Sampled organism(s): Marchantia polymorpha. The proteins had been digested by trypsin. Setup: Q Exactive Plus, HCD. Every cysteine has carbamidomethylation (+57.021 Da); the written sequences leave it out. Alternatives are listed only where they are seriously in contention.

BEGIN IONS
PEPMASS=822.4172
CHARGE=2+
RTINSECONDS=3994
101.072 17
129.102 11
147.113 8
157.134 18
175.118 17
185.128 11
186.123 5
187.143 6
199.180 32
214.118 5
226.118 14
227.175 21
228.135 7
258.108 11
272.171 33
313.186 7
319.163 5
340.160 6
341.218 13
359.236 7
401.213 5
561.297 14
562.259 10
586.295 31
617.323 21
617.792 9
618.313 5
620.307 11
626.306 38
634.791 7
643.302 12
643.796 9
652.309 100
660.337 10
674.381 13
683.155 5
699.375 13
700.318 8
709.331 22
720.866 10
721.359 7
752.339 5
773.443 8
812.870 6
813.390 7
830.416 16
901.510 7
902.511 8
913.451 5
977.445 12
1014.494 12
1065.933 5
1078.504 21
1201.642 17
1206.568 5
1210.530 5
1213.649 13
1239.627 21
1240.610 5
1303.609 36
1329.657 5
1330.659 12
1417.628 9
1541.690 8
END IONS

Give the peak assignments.
175.118: y1 +R
272.171: y2 +P
401.213: y3 +E
586.295: y5 +GQ
699.375: y6 +L
830.416: y7 +M
977.445: y8 +M(+15.99)
1078.504: y9 +T
1206.568: y10 +Q
1303.609: y11 +P
652.309: y11 2+
709.331: y12 2+ +N
227.175: b2 +LI
341.218: b3 +N
813.390: y7-NH3
913.451: y8-CH4SO
1014.494: y9-CH4SO
620.307: y11-CH4SO 2+
643.302: y11-H2O 2+
643.796: y11-NH3 2+
700.318: y12-H2O 2+
199.180: a2
226.118: internal PQ
228.135: internal IN
258.108: internal QE
340.160: internal NPQ
101.072: Imm-Q

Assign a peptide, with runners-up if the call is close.
#1 LINPQTM(+15.99)MLGQEPR (0.98)
Looks chimeric with: AIQEGNQQVLSDALR (2+), giving b2 185.128, b3 313.186, y5 561.297, y6 674.381, y8 901.510